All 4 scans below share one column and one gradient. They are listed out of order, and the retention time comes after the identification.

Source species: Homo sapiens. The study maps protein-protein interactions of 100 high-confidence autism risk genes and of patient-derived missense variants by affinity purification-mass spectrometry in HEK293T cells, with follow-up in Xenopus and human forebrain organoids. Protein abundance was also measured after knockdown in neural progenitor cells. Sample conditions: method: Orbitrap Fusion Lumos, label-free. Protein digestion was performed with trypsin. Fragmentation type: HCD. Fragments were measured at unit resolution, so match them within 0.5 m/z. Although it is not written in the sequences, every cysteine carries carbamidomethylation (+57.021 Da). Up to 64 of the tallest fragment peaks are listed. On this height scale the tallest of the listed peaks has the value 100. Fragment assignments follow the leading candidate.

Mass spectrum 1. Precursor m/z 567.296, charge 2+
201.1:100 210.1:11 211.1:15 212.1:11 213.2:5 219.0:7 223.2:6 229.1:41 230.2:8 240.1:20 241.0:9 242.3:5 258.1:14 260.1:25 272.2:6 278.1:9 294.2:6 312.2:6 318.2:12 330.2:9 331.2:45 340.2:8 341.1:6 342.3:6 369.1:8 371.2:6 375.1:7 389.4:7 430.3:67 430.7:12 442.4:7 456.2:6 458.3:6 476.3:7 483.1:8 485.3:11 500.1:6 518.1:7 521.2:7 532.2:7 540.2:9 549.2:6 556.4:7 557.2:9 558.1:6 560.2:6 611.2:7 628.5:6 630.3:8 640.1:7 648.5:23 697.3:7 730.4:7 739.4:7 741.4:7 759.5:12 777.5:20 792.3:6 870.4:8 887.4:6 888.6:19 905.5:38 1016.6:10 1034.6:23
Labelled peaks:
mz,ion
260.1,y2 +IK
331.2,y3 +A
430.3,y4 +V
648.5,y5 +W(diox)
777.5,y6 +E
389.4,y6^2
905.5,y7 +Q
1034.6,y8 +E
229.1,b2 +VE
242.3,y2-H2O
630.3,y5-H2O
759.5,y6-H2O
887.4,y7-H2O
1016.6,y8-H2O
211.1,b2-H2O
340.2,b3-NH3
201.1,a2
458.3,a4
Candidates, best first:
* VEQEW(diox)VAIK (90%)
Elution time: 24.8 minutes

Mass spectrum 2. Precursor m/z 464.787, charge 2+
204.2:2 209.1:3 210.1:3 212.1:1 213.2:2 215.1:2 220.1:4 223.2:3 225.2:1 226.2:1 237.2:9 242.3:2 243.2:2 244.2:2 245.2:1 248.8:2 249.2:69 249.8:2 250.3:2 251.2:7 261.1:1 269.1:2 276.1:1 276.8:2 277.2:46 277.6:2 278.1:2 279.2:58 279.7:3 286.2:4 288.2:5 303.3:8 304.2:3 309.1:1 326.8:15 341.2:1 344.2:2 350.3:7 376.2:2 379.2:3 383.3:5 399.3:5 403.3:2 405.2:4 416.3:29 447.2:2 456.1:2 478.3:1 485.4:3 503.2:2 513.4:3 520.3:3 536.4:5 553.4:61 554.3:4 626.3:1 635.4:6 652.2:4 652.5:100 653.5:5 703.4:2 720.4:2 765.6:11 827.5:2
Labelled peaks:
mz,ion
303.3,y2 +KR
416.3,y3 +L
553.4,y4 +H
652.5,y5 +V
326.8,y5^2
765.6,y6 +I
383.3,y6^2
277.2,b2 +YI
376.2,b3 +V
513.4,b4 +H
286.2,y2-NH3
399.3,y3-NH3
536.4,y4-NH3
635.4,y5-NH3
249.2,a2
554.3,y4 13C
653.5,y5 13C
Candidates, best first:
* YIVHLKR (98%)
Elution time: 23.5 minutes

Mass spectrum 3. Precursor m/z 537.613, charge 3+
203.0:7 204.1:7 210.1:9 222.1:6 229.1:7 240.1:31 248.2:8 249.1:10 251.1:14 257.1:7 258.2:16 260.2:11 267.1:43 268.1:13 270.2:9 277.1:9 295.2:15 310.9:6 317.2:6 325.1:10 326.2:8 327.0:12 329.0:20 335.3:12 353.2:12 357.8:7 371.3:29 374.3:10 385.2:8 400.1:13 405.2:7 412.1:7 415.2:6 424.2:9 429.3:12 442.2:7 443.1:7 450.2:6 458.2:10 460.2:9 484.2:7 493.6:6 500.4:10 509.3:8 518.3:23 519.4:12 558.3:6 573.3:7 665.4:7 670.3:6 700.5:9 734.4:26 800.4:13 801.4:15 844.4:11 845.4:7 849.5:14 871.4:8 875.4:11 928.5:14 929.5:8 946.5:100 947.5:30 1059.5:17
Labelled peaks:
mz,ion
260.2,y2 +LK
374.3,y3 +N
734.4,y6 +GTW(ox)
849.5,y7 +D
946.5,y8 +P
1059.5,y9 +L
295.2,b2 +FF
424.2,b3 +E
665.4,b5 +KL
518.3,b9^2
558.3,y4-H2O
928.5,y8-H2O
509.3,b9-H2O^2
267.1,a2
277.1,b2-H2O or b4^2
947.5,y8 13C
Candidates, best first:
* FFEKLPDGTW(ox)NLK (90%)
Elution time: 37.9 minutes

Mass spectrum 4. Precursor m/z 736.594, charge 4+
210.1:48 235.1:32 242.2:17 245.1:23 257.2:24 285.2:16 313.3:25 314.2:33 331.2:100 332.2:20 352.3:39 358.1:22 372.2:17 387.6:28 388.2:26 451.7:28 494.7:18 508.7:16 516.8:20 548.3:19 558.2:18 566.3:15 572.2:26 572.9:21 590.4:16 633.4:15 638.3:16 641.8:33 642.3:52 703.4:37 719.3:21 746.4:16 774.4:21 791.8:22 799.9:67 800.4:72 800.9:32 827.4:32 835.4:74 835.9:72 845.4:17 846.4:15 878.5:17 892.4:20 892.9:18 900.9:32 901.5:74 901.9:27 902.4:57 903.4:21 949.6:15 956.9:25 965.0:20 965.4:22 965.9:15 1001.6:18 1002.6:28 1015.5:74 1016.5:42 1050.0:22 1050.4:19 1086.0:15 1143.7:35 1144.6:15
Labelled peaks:
mz,ion
331.2,y2 +RR
641.8,y10^2
799.9,y13^2 +GQM
835.4,y14^2 +A
900.9,y15^2 +M
965.0,y16^2 +Q
1050.0,y18^2 +GL
949.6,y25^3
566.3,b5
703.4,b6 +H
352.3,b6^2
774.4,b7 +A
387.6,b7^2
845.4,b8 +A
451.7,b9^2 +G
1015.5,b10 +L
1143.7,b11 +Q
572.2,b11^2
313.3,y2-H2O
548.3,b5-H2O
827.4,b8-H2O
746.4,a7
314.2,b3-H2O or y2-NH3
1016.5,b10 13C
1144.6,b11 13C
Candidates, best first:
* PSFSFHAAGLQMAGQMPHSHQYSDRR (99%)
Elution time: 34.4 minutes